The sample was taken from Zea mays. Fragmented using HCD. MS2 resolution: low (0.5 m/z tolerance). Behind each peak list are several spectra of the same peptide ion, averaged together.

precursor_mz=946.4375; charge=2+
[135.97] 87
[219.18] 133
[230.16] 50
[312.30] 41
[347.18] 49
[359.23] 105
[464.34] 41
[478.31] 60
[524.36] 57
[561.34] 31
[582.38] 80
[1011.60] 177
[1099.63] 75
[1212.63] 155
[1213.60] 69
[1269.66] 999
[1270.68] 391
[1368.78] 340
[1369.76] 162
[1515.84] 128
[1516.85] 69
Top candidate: MSGTFVGNSTSIQEMFR (high, 90%)
Formula: C80H126N22O27S2
Calculated monoisotopic mass: 1890.8604 Da
Explained intensity: 87%
Order taken from the database: M1-S2, G3-T4, N8-S9, T10-Q13, E14-R17
Assignments: 582.38 y4, 1011.60 y8, 1212.63 y10, 1269.66 y11, 1368.78 y12, 1515.84 y13, 219.18 b2, 524.36 b5, 359.23 b4-H2O, 1213.60 y10 isotope, 1270.68 y11 isotope, 1369.76 y12 isotope, 1516.85 y13 isotope